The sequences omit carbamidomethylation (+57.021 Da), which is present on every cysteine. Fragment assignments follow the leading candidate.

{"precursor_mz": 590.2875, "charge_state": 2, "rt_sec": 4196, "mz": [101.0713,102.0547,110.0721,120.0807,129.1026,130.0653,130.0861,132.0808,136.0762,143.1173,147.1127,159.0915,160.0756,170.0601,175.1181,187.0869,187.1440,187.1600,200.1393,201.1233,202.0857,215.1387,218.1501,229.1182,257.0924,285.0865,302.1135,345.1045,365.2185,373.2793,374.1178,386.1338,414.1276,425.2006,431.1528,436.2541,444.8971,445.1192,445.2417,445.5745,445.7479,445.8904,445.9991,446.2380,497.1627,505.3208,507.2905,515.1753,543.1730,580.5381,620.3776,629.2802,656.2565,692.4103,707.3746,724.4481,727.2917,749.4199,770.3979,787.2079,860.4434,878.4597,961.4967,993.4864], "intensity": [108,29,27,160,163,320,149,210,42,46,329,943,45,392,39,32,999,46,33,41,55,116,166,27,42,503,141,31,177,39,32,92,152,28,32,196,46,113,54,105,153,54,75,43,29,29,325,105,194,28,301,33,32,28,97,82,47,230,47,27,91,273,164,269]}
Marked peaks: imm(E) = 102.05 | imm(F) = 120.08 | y1-18 = 129.10 | y1-17 = 130.09 | y1 = 147.11 | imm(W) = 159.09 | y2-18 = 200.14 | y2-17 = 201.12 | y2 = 218.15 | b2 = 302.11 | y3 = 365.22 | int. DEE = 374.12 | b3 = 431.15 | y4 = 436.25 | y5 = 507.29 | y6 = 620.38 | y7 = 749.42 | y8-18 = 860.44 | y8 = 878.46 | y9 = 993.49
Possible sequences:
* WDEELAAFAK 99%
Calculated mass: 1178.5608 Da
Error: -0.3 ppm
Intensity explained: 45%
Bond coverage: 9 of 9
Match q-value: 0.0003
Measured neutral mass: 1178.560 Da

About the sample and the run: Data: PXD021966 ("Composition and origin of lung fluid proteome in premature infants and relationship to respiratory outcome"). The sample comes from Homo sapiens. Experimental condition: material: blood plasma; clinical group: intubated premature infant with lung injury. The proteins had been digested by trypsin. Recorded with HCD fragmentation (instrument: Q Exactive).